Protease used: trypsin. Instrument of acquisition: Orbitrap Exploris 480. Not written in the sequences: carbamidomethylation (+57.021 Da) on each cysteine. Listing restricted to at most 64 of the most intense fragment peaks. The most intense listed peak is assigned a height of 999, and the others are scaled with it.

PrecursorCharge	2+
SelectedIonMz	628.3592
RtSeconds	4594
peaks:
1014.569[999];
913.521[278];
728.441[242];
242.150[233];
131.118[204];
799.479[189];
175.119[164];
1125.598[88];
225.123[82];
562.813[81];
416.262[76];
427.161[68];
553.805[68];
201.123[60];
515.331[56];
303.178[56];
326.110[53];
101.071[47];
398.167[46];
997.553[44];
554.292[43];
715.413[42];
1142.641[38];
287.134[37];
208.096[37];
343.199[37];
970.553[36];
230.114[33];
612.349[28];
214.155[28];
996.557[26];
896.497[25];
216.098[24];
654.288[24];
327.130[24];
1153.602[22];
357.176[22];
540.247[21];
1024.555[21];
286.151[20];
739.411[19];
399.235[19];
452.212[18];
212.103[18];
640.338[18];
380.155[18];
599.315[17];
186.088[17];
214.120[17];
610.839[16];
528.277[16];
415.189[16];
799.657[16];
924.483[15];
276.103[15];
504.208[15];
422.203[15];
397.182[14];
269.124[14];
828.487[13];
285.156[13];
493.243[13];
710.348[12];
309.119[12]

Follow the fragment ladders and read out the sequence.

Taking the precursor at m/z 628.3592 with its charge of 2+, we get a neutral mass of 1254.704 Da.

y series, C-terminal residue first, counted from water plus a proton (19.018):
y1 175.119: +156.101 = R
y2 303.178: +128.059 = Q
y3 416.262: +113.084 = L/I
y4 515.331: +99.069 = V
y6 728.441: +213.110 = possibly G + R, or N + V (order not shown)
y7 799.479: +71.038 = A
y8 913.521: +114.042 = N
y9 1014.569: +101.048 = T
Step from the last y ion to MH+: 241.14 = possibly L/I + Q (order not shown)

b ladder as read from the N-terminus, with a proton (1.007) as the base:
b2 242.150: +241.143 = possibly L/I + Q (order not shown)
b3 343.199: +101.049 = T
b5 528.277: +185.078 = possibly A + N, or G + Q (order not shown)

From these steps alone: [241.143 Da]TNA[213.110 Da]VLQR. Any L could be I.

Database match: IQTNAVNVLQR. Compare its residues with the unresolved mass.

241.143: IQ, 241.143 by calculation
213.110: VN, 213.111 by calculation
Whole peptide: calculated 1254.704 Da, measured 1254.704.

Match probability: 99%
Assigned peaks: 1014.57 -> y9; 913.52 -> y8; 728.44 -> y6; 242.15 -> b2; 799.48 -> y7; 175.12 -> y1; 1125.60 -> y10-NH3; 225.12 -> b2-NH3; 562.81 -> y10-H2O²⁺; 416.26 -> y3; 515.33 -> y4; 303.18 -> y2; 101.07 -> imm Q; 287.13 -> int(TNA); 343.20 -> b3; 230.11 -> int(QT); 612.35 -> y5-NH3; 214.16 -> a2; 996.56 -> y9-H2O; 896.50 -> y8-NH3; 216.10 -> int(TN); 286.15 -> y2-NH3; 399.24 -> y3-NH3; 212.10 -> int(QT-H2O); 186.09 -> int(NA); 214.12 -> int(VN); 528.28 -> b5; 269.12 -> int(TNA-H2O); 285.16 -> int(NAV)